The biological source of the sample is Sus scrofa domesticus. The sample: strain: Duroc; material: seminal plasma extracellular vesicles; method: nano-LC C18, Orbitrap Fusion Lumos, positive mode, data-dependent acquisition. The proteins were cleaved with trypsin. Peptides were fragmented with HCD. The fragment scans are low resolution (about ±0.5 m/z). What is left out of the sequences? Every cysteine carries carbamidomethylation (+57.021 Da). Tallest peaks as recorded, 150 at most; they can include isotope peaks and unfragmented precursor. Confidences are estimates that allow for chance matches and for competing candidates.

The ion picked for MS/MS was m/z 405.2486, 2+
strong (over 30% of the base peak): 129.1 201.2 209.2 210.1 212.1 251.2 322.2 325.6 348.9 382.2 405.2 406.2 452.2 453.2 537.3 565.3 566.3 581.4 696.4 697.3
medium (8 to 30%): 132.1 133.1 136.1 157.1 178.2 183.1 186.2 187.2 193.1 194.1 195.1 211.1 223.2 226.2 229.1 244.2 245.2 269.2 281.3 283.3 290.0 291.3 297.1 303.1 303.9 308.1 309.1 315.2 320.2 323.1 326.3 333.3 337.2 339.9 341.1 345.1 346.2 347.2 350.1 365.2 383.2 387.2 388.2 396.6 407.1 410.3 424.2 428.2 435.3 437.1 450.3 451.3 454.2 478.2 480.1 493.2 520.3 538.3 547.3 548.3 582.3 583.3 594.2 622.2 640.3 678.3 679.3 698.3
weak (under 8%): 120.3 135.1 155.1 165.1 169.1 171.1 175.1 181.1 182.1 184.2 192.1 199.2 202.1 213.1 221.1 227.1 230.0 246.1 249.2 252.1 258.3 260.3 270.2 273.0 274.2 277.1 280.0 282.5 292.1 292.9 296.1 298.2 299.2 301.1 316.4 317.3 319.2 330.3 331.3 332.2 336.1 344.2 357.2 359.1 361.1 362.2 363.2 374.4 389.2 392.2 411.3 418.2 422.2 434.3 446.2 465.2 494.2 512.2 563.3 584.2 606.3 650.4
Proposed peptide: IDKAHLL (prob. 99%)
PTMs: none; Monoisotopic mass: 808.4807 Da; Share of listed intensity explained: 22%; Backbone bonds with an ion: 6 of 6; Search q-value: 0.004; Neutral mass: 808.483 Da; Cleavage: one end was not made by the enzyme; Stretches of unproven order: none
Peak annotations:
y1+	132.1
a2+	201.2
b2+	229.1
y2+	245.2
y6++	348.9
b3+	357.2
y3+	382.2
y3+ isotope	383.2
b4+	428.2
b5-H2O+	547.3
b5+	565.3
b5+ isotope	566.3
y5+	581.4
y5+ isotope	582.3
b6+	678.3
y6+	696.4